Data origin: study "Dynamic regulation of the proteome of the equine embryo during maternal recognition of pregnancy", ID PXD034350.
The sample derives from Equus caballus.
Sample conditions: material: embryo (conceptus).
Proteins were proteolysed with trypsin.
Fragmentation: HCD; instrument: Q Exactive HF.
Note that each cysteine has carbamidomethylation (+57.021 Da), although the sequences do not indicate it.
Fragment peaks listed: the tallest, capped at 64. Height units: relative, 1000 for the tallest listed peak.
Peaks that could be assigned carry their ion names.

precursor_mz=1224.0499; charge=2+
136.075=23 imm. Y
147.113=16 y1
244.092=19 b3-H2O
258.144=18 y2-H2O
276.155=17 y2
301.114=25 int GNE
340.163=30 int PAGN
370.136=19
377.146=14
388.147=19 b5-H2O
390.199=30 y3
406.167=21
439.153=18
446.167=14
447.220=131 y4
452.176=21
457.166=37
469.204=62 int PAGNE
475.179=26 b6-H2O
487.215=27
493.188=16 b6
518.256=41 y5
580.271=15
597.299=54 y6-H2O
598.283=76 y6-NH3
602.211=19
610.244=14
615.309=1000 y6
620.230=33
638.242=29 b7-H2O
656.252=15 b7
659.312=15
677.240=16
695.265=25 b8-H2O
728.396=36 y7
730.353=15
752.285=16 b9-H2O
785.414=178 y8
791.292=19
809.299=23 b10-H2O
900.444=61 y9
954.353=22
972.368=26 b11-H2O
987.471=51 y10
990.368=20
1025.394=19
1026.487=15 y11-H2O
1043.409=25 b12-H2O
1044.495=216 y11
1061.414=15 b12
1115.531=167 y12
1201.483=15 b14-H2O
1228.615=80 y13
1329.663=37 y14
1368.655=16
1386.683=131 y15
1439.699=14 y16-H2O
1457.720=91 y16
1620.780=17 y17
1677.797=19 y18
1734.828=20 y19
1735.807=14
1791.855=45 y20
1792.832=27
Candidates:
1) SSSSGSYGGGYAGTLAGSDGLPAGNEK - 0.99
Modifications: none
Molecular formula: C101H155N29O42
Theoretical neutral mass: 2446.0884 Da
Precursor error: -1.3 ppm
Explained intensity: 87%
Bonds covered: 21 of 26
From protein: Keratin, type I cytoskeletal 19 (A0A3Q2L5E0)
Species: Equus caballus
Precursor neutral mass: 2446.085 Da
Peptide ends: one end was not made by the enzyme